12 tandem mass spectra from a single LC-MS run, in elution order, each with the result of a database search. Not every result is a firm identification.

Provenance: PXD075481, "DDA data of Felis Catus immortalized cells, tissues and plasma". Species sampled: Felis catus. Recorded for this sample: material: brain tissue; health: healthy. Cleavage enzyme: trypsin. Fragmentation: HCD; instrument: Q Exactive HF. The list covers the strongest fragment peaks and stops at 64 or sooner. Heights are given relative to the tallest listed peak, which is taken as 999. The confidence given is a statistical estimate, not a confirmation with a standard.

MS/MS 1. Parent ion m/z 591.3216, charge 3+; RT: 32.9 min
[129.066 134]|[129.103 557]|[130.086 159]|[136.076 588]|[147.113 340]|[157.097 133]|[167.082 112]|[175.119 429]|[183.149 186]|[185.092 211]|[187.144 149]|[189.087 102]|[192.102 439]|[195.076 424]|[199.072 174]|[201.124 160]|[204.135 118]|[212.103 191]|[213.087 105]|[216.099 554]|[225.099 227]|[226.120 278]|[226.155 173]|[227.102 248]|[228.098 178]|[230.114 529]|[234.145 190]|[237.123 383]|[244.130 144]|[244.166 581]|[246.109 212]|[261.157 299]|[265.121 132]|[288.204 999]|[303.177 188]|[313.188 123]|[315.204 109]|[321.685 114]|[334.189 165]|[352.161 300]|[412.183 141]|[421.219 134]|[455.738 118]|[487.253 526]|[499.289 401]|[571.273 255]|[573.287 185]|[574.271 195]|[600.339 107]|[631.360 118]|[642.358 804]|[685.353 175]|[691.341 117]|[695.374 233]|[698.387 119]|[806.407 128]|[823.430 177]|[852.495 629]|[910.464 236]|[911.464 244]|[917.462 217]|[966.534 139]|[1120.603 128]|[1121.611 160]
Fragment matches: 147.113 (y1 +K) | 244.166 (y2 +P) | 315.204 (y3 +A) | 499.289 (y5 +PS) | 685.353 (y7 +GE) | 910.464 (y9 +PQ) | 455.738 (y9++) | 1120.603 (y11 +PL) | 230.114 (b2 +TQ) | 129.103 (y1-H2O) | 130.086 (y1-NH3) | 226.155 (y2-H2O) | 212.103 (b2-H2O) | 213.087 (b2-NH3) | 911.464 (y9 iso1) | 1121.611 (y11 iso1)
Matches:
* TQPVHSPLPQGEPSAPK with an M+2 precursor, probability 0.99
Modifications: none
Share of listed intensity explained: 25%
Protein: Neural cell adhesion molecule 1 (NCAM1, A0ABI7ZLN6)
Organism: Felis catus
Order not shown by the fragments: T1-Q2, P3-S6, P7-L8, P9-Q10, G11-E12, P13-S14

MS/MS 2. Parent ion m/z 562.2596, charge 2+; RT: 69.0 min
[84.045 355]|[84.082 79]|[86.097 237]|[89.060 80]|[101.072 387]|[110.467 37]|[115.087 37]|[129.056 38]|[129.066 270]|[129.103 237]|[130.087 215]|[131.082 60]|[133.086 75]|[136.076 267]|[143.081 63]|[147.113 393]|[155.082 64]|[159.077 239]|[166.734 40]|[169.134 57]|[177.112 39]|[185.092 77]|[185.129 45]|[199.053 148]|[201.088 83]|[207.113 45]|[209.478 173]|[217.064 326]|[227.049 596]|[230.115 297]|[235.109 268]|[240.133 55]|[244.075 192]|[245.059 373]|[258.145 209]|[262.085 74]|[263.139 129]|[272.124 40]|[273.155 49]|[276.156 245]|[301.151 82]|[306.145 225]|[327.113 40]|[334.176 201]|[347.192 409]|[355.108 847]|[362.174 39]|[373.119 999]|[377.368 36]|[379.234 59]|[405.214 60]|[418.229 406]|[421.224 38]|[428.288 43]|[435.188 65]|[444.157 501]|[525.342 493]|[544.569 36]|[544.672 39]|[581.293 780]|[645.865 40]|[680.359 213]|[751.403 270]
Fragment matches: 147.113 (y1 +K) | 276.156 (y2 +E) | 347.192 (y3 +A) | 418.229 (y4 +A) | 581.293 (y5 +Y) | 680.359 (y6 +V) | 751.403 (y7 +A) | 245.059 (b2 +C(+39.99)T) | 373.119 (b3 +Q) | 444.157 (b4 +A) | 129.103 (y1-H2O) | 130.087 (y1-NH3) | 258.145 (y2-H2O) | 227.049 (b2-H2O) | 355.108 (b3-H2O) | 217.064 (a2) | 115.087 (internal AA-CO) | 143.081 (internal AA) | 201.088 (internal AE) | 207.113 (internal YA-CO) | 230.115 (internal TQ) | 235.109 (internal YA) | 263.139 (internal VY) | 272.124 (internal AAE) | 301.151 (internal TQA) | 306.145 (internal YAA) | 334.176 (internal AVY) | 405.214 (internal AVYA) | 435.188 (internal YAAE) | 84.045 (imm. E-H2O) | 84.082 (imm. K-NH3) | 101.072 (imm. Q) | 136.076 (imm. Y)
Matches:
* C(+39.99)TQAVYAAEK, probability 0.75

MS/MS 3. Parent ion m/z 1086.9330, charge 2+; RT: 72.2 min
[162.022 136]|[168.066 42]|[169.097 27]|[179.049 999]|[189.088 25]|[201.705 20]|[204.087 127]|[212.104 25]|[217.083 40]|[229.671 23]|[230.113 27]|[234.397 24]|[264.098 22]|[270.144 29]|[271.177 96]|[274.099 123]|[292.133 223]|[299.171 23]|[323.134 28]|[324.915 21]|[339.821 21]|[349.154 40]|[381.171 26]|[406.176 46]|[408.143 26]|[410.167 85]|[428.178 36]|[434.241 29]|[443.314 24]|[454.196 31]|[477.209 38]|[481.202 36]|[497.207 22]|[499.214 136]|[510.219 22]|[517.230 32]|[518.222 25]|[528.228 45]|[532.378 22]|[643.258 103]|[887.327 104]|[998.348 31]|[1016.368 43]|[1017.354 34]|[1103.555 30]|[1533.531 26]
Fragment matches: 179.049 (y1 +C(+57.02)) | 292.133 (y2 +L) | 349.154 (y3 +G) | 406.176 (y4 +G) | 477.209 (y5 +A) | 217.083 (b2 +SE) | 274.099 (b3 +G) | 517.230 (b6 +ATA) | 428.178 (b5-H2O) | 499.214 (b6-H2O) | 189.088 (a2) | 169.097 (internal AP) | 212.104 (internal GAT-H2O) | 230.113 (internal GAT) | 270.144 (internal TAP) | 299.171 (internal AGGL) | 408.143 (internal DEY) | 528.228 (internal PATEE) | 643.258 (internal PATEED)
Matches:
* SEGATAPATEEDEDEYAGGLC(+57.02) with an M+1 precursor, probability 0.90
Modifications: carbamidomethylation on C21
Share of listed intensity explained: 64%
Protein: Gamma-soluble NSF attachment protein (NAPG, A0ABI7W8V1)
Organism: Felis catus
Order not shown by the fragments: S1-E2, A4-A6, P7-Y16

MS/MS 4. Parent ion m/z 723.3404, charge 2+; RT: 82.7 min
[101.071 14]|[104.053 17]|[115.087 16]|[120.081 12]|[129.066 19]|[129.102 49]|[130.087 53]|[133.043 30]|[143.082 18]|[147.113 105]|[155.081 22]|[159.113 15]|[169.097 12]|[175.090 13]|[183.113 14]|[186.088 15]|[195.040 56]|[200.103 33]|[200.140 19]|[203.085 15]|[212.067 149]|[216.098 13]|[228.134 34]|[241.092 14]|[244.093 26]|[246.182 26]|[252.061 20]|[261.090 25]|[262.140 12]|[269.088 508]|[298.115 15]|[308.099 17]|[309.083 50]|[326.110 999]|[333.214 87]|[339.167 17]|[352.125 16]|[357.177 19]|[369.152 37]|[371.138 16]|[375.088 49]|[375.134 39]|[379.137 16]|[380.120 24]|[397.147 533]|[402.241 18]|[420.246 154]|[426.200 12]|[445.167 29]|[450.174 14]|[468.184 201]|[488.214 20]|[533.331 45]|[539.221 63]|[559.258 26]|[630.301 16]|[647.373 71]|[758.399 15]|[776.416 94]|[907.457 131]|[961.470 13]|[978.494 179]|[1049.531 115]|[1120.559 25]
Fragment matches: 147.113 (y1 +K) | 246.182 (y2 +V) | 333.214 (y3 +S) | 420.246 (y4 +S) | 533.331 (y5 +L) | 647.373 (y6 +N) | 776.416 (y7 +E) | 907.457 (y8 +M) | 978.494 (y9 +A) | 1049.531 (y10 +A) | 1120.559 (y11 +A) | 212.067 (b2 +N(-17.03)N) | 269.088 (b3 +G) | 326.110 (b4 +G) | 397.147 (b5 +A) | 468.184 (b6 +A) | 539.221 (b7 +A) | 129.102 (y1-H2O) | 130.087 (y1-NH3) | 758.399 (y7-H2O) | 961.470 (y9-NH3) | 195.040 (b2-NH3) | 252.061 (b3-NH3) | 308.099 (b4-H2O) | 309.083 (b4-NH3) | 379.137 (b5-H2O) | 380.120 (b5-NH3) | 450.174 (b6-H2O) | 241.092 (a3) | 298.115 (a4) | 369.152 (a5) | 101.071 (internal GA-CO) | 115.087 (internal AA-CO) | 129.066 (internal GA) | 143.082 (internal AA) | 175.090 (internal AM-CO) | 186.088 (internal GGA) | 200.103 (internal GAA) | 200.140 (internal NL-CO) | 203.085 (internal AM) | 216.098 (internal EN-CO) | 228.134 (internal NL) | 244.093 (internal EN) | 261.090 (internal ME) | 339.167 (internal ENL-H2O) | 357.177 (internal ENL) | 375.134 (internal MEN) | 488.214 (internal MENL) | 104.053 (imm. M)
Matches:
* N(-17.03)NGGAAAMENLSSVK, probability 0.35
* NN(-17.03)GGAAAMENLSSVK, probability 0.35

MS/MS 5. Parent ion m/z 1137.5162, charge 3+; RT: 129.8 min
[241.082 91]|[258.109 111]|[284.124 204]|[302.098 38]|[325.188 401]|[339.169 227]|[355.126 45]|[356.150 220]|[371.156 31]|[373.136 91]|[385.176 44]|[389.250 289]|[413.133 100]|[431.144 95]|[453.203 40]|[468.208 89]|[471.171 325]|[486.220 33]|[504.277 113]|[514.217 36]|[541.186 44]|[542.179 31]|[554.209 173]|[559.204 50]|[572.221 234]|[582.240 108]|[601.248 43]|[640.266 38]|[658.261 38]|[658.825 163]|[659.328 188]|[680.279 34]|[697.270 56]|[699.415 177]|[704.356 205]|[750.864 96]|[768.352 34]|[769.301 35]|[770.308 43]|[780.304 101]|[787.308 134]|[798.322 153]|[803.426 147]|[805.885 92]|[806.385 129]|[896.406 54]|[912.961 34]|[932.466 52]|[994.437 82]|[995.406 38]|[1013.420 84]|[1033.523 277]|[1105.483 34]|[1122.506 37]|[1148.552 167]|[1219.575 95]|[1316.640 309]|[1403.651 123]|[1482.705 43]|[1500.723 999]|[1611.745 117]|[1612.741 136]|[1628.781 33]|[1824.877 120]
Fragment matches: 389.250 (y3 +TLR) | 504.277 (y4 +D) | 704.356 (y6 +AE) | 803.426 (y7 +V) | 932.466 (y8 +E) | 1033.523 (y9 +T) | 1148.552 (y10 +D) | 1219.575 (y11 +A) | 1316.640 (y12 +P) | 658.825 (y12++) | 1403.651 (y13 +S) | 1500.723 (y14 +P) | 750.864 (y14++) | 1628.781 (y15 +Q) | 1824.877 (y17 +PV) | 912.961 (y17++) | 486.220 (b4) | 601.248 (b5 +D) | 658.261 (b6 +G) | 787.308 (b7 +E) | 1013.420 (b9 +PE) | 1482.705 (y14-H2O) | 1611.745 (y15-NH3) | 805.885 (y15-H2O++) | 806.385 (y15-NH3++) | 339.169 (b3-H2O) | 468.208 (b4-H2O) | 640.266 (b6-H2O) | 769.301 (b7-H2O) | 995.406 (b9-H2O) | 258.109 (internal QE) | 284.124 (internal GEP) | 302.098 (internal EDG) | 325.188 (internal PVQ) | 355.126 (internal QED-H2O) | 371.156 (internal SPAD) | 373.136 (internal QED) | 431.144 (internal EDGE) | 471.171 (internal PEED) | 514.217 (internal PADTE) | 572.221 (internal PEEDT) | 582.240 (internal PEPEE) | 697.270 (internal PEPEED) | 659.328 (y12++ iso1) | 770.308 (b7-H2O iso1) | 1612.741 (y15-NH3 iso1)
Matches:
* EVQEDGEPEPEEDTPVQPSPADTEVAEDTLR with an M+2 precursor, probability 0.98
Modifications: none
Share of listed intensity explained: 81%
Protein: Thioredoxin domain-containing protein (TMX4, A0ABI7XD23)
Organism: Felis catus
Order not shown by the fragments: E1-E4, P8-E9, P10-T14, P15-V16, A26-E27, T29-R31

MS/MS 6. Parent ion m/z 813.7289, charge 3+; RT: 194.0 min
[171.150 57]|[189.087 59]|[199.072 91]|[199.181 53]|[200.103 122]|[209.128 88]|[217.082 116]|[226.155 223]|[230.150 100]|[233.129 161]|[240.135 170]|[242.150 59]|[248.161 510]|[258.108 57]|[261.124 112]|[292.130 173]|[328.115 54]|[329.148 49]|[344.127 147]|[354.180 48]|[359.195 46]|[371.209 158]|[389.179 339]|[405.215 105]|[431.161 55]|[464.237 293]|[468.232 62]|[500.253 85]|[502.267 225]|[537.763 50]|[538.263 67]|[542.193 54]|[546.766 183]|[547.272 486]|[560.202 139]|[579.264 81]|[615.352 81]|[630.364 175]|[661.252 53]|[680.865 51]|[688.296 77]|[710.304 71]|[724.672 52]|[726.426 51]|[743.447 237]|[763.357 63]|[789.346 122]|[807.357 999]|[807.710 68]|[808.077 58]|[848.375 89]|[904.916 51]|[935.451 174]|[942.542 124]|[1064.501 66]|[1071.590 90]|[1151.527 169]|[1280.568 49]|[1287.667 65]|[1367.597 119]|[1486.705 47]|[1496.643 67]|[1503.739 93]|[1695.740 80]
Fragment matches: 248.161 (y2 +TK) | 464.237 (y4 +SE) | 579.264 (y5 +D) | 710.304 (y6 +M) | 807.357 (y7 +P) | 935.451 (y8 +K) | 468.232 (y8++) | 1064.501 (y9 +E) | 1151.527 (y10 +S) | 1280.568 (y11 +E) | 1367.597 (y12 +S) | 1496.643 (y13 +E) | 1695.740 (y15 +AQ) | 848.375 (y15++) | 904.916 (y16++ +I) | 226.155 (b2 +KP) | 630.364 (b5 +YQL) | 743.447 (b6 +I) | 942.542 (b8 +AQ) | 1071.590 (b9 +E) | 1287.667 (b11 +SE) | 1503.739 (b13 +SE) | 230.150 (y2-H2O) | 359.195 (y3-H2O) | 789.346 (y7-H2O) | 209.128 (b2-NH3) | 371.209 (b3-H2O) | 500.253 (b4-NH3) | 726.426 (b6-NH3) | 1486.705 (b13-NH3) | 189.087 (internal ES-CO) | 199.072 (internal ES-H2O) | 200.103 (internal AQ) | 217.082 (internal ES) | 233.129 (internal PY-CO) | 242.150 (internal QL) | 258.108 (internal QE) | 261.124 (internal PY) | 292.130 (internal YQ) | 329.148 (internal AQE) | 344.127 (internal PMD) | 405.215 (internal YQL) | 431.161 (internal PMDS) | 502.267 (internal PYQL) | 560.202 (internal PMDSE) | 615.352 (internal PYQLI) | 661.252 (internal PMDSET)
Matches:
* KPYQLIAQESESEKPMDSETK with an M+1 precursor, probability 0.99
Modifications: none
Share of listed intensity explained: 77%
Protein: Amino acid transporter (SLC1A3, A0ABI7ZFM2)
Organism: Felis catus
Order not shown by the fragments: K1-P2, Y3-L5, A7-Q8, S18-E19, T20-K21

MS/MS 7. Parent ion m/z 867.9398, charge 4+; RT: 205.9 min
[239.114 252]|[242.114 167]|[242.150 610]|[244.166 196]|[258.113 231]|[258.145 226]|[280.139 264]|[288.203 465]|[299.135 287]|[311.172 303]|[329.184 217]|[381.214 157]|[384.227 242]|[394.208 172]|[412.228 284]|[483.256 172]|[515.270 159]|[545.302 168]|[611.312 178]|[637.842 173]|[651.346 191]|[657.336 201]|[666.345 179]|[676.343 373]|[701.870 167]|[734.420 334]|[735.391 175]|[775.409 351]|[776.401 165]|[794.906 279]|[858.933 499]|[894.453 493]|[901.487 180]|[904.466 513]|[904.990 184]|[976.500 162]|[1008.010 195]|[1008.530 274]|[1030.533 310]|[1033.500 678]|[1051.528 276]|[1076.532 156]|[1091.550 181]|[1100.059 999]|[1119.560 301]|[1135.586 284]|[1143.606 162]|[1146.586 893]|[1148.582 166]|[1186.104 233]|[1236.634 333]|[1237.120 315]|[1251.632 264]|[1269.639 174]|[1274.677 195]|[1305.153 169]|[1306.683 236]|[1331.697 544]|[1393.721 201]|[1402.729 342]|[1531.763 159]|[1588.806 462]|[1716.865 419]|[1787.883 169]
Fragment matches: 288.203 (y2 +LR) | 545.302 (y4 +QE) | 676.343 (y5 +M) | 775.409 (y6 +V) | 904.466 (y7 +E) | 1033.500 (y8 +E) | 1146.586 (y9 +L) | 1274.677 (y10 +K) | 637.842 (y10++) | 1331.697 (y11 +G) | 666.345 (y11++) | 1402.729 (y12 +A) | 701.870 (y12++) | 1531.763 (y13 +E) | 1588.806 (y14 +G) | 794.906 (y14++) | 1716.865 (y16 +GA) | 858.933 (y16++) | 1787.883 (y17 +A) | 894.453 (y17++) | 1008.010 (y20++ +GGL) | 1051.528 (y21++ +S) | 1100.059 (y22++ +P) | 1135.586 (y23++ +A) | 1186.104 (y24++ +T) | 1236.634 (y25++ +T) | 1305.153 (y26++ +H) | 242.150 (b3 +LGA) | 329.184 (b4 +S) | 1269.639 (b14) | 657.336 (y11-H2O++) | 1091.550 (y22-NH3++) | 311.172 (b4-H2O) | 1251.632 (b14-H2O) | 239.114 (internal TH) | 242.114 (internal PSG) | 258.145 (internal SAV) | 299.135 (internal PSGG) | 483.256 (internal PSGGLA)
Matches:
* LGASTSAVATHTTAPSGGLAGAGEAGKLEEVMQELR with an M+1 precursor, probability 0.99
Modifications: none
Share of listed intensity explained: 71%
Protein: Coronin (CORO1B, A0ABI8A6A9)
Organism: Felis catus
Order not shown by the fragments: L1-A3, T5-T10, G17-L19, G21-A22, Q33-E34, L35-R36

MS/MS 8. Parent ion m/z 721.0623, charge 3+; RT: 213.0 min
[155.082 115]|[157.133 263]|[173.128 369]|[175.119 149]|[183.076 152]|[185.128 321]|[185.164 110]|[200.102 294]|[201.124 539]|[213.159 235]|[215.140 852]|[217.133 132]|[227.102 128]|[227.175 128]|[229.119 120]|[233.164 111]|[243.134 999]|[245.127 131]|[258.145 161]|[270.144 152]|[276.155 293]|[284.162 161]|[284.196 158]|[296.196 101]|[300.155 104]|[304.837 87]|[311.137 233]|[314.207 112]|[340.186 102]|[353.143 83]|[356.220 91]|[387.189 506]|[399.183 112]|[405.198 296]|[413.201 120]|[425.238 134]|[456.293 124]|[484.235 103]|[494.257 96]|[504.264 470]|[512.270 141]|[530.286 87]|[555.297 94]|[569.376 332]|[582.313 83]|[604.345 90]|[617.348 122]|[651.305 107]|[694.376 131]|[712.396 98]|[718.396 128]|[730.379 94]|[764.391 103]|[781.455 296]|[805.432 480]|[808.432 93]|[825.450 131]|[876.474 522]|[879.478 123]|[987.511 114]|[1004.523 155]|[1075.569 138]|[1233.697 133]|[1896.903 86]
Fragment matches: 276.155 (y2 +EK) | 405.198 (y3 +E) | 504.264 (y4 +V) | 617.348 (y5 +L) | 718.396 (y6 +T) | 805.432 (y7 +S) | 876.474 (y8 +A) | 1004.523 (y9 +Q) | 1075.569 (y10 +A) | 243.134 (b2 +LE) | 530.286 (b5 +STV) | 258.145 (y2-H2O) | 387.189 (y3-H2O) | 987.511 (y9-NH3) | 494.257 (y9-NH3++) | 413.201 (b4-H2O) | 512.270 (b5-H2O) | 712.396 (b7-H2O) | 215.140 (a2) | 173.128 (internal TV-CO) | 185.164 (internal VL-CO) | 200.102 (internal AQ) | 201.124 (internal TV) | 213.159 (internal VL) | 227.175 (internal IL) | 229.119 (internal VE) | 296.196 (internal TVL-H2O) | 314.207 (internal TVL) | 356.220 (internal ILE)
Matches:
* LESTVLSILEAQASTLVEEK with an M+1 precursor, probability 0.99
Modifications: none
Share of listed intensity explained: 61%
Protein: Piccolo presynaptic cytomatrix protein (PCLO, A0ABI7YPI8)
Organism: Felis catus
Order not shown by the fragments: L1-E2, S3-V5, L6-E10, E19-K20

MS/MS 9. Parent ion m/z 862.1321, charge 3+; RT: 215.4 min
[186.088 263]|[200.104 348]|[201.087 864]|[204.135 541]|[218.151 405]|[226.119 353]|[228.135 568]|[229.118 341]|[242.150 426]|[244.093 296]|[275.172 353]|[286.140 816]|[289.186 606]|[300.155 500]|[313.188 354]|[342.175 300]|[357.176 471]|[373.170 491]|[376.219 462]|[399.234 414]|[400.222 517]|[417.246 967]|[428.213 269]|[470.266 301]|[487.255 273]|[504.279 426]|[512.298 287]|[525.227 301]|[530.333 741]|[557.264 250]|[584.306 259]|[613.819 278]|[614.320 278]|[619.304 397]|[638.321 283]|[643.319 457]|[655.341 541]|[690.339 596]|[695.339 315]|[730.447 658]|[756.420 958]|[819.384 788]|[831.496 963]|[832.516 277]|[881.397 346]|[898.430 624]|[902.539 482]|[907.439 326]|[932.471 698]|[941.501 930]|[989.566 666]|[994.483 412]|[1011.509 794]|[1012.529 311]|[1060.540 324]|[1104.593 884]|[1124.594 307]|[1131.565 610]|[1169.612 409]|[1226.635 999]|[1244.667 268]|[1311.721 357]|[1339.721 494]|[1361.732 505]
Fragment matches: 204.135 (y2 +GK) | 275.172 (y3 +A) | 376.219 (y4 +T) | 504.279 (y5 +Q) | 619.304 (y6 +D) | 690.339 (y7 +A) | 819.384 (y8 +E) | 932.471 (y9 +L) | 1060.540 (y10 +Q) | 1131.565 (y11 +A) | 512.298 (b4) | 756.420 (b6 +MI) | 941.501 (b8 +GQ) | 1169.612 (b10 +ID) | 1226.635 (b11 +G) | 613.819 (b11++) | 1339.721 (b12 +L) | 487.255 (y5-NH3) | 614.320 (y12-NH3++) | 1311.721 (a12) | 286.140 (internal IDG) | 313.188 (internal LAQ) | 357.176 (internal QID)
Matches:
* RVQQMIGQIDGLLAQLEADQTAGK with an M+1 precursor, probability 0.99
Modifications: none
Share of listed intensity explained: 39%
Protein: Mitochondrial proton/calcium exchanger protein (LETM1, A0ABI7YK53)
Organism: Felis catus
Order not shown by the fragments: R1-Q4, M5-I6, G7-Q8, I9-D10, G23-K24

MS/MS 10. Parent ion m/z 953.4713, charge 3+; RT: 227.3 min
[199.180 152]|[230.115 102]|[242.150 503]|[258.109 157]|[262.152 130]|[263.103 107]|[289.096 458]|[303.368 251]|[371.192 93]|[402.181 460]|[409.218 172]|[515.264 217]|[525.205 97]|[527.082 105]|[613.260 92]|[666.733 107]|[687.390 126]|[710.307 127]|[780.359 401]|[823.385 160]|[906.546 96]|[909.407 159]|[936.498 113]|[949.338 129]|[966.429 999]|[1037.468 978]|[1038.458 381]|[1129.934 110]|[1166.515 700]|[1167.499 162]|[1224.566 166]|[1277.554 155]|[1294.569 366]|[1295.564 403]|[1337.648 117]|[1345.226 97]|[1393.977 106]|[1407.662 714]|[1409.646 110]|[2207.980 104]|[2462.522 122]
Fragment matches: 262.152 (y2 +SR) | 409.218 (y3 +F) | 780.359 (y6 +NEQ) | 909.407 (y7 +E) | 966.429 (y8 +G) | 1037.468 (y9 +A) | 1166.515 (y10 +E) | 1294.569 (y11 +Q) | 1407.662 (y12 +L) | 710.307 (b6) | 823.385 (b7 +I) | 936.498 (b8 +L) | 1224.566 (b10 +C(+57.02)Q) | 1337.648 (b11 +L) | 1277.554 (y11-NH3) | 230.115 (internal QE-CO) | 242.150 (internal QL) | 258.109 (internal QE) | 263.103 (internal DF) | 289.096 (internal C(+57.02)Q) | 371.192 (internal LQE) | 402.181 (internal LC(+57.02)Q) | 515.264 (internal ILC(+57.02)Q) | 1295.564 (y11 iso1)
Matches:
* GKDFFDILC(+57.02)QLILQEAGENEQFSR with an M+1 precursor, probability 0.99
Modifications: carbamidomethylation on C9
Share of listed intensity explained: 77%
Protein: Fructose-2,6-bisphosphatase TIGAR (TIGAR, A0ABI7XES6)
Organism: Felis catus
Order not shown by the fragments: G1-D6, C9-Q10, N19-Q21, S23-R24

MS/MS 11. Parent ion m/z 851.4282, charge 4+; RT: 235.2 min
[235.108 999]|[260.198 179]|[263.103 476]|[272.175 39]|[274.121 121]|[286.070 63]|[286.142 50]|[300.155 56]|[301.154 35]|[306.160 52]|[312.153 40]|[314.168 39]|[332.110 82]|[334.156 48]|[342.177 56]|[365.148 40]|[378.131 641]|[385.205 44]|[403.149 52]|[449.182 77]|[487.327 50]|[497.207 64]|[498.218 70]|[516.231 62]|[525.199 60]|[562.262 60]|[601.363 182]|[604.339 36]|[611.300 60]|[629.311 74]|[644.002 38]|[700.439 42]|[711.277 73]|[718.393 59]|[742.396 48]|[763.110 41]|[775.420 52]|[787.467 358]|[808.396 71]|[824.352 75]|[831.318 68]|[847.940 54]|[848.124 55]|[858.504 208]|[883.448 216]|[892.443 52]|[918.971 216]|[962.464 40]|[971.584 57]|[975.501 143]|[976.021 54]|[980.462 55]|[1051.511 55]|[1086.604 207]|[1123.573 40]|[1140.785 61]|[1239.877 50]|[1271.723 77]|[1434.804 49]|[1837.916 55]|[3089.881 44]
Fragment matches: 260.198 (y2 +LK) | 487.327 (y4 +NL) | 601.363 (y5 +N) | 700.439 (y6 +V) | 787.467 (y7 +S) | 858.504 (y8 +A) | 971.584 (y9 +L) | 1086.604 (y10 +D) | 1271.723 (y12 +GK) | 1434.804 (y13 +Y) | 775.420 (y14++ +D) | 883.448 (y16++ +SE) | 918.971 (y17++ +A) | 975.501 (y18++ +L) | 263.103 (b2 +DF) | 378.131 (b3 +D) | 525.199 (b4 +F) | 711.277 (b5 +W) | 824.352 (b6 +L) | 1123.573 (y21-NH3++) | 235.108 (a2) | 497.207 (a4) | 300.155 (internal VEA) | 306.160 (internal FW-CO) | 332.110 (internal SED) | 334.156 (internal FW) | 342.177 (internal NNL) | 403.149 (internal ASED) | 449.182 (internal DFW) | 562.262 (internal DFWL)
Matches:
* DFDFWLSEVEALLASEDYGKDLASVNNLLK with an M+1 precursor, probability 0.99
Modifications: none
Share of listed intensity explained: 75%
Protein: Spectrin alpha, non-erythrocytic 1 (SPTAN1, A0ABI8AFI9)
Organism: Felis catus
Order not shown by the fragments: D1-F2, S7-L12, S15-E16, G19-K20, N27-L28, L29-K30

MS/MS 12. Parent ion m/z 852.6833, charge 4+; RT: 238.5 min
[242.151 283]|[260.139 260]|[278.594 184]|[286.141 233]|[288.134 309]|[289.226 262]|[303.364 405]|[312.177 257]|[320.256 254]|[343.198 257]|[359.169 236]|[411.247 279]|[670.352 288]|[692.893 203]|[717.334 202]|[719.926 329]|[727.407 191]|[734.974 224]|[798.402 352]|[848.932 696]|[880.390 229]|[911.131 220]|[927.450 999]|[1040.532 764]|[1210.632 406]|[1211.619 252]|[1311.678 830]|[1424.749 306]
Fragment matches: 312.177 (y2 +HR) | 411.247 (y3 +V) | 670.352 (y5 +MQ) | 798.402 (y6 +Q) | 927.450 (y7 +E) | 1040.532 (y8 +L) | 1210.632 (y10 +GL) | 1311.678 (y11 +T) | 1424.749 (y12 +L) | 359.169 (b3 +IMN) | 717.334 (b6 +TEQ) | 880.390 (b7 +Y) | 242.151 (internal IQ) | 260.139 (internal TW-CO) | 288.134 (internal TW) | 343.198 (internal IQT)
Matches:
* IMNTEQYIQTMTWLQTLTGLLEQMQVHR with an M+1 precursor, probability 0.85
Modifications: none
Share of listed intensity explained: 64%
Protein: 5'-nucleotidase domain containing 3 (NT5DC3, A0ABI7Z662)
Organism: Felis catus
Order not shown by the fragments: I1-N3, T4-Q6, I8-T16, G19-L20, M24-Q25, H27-R28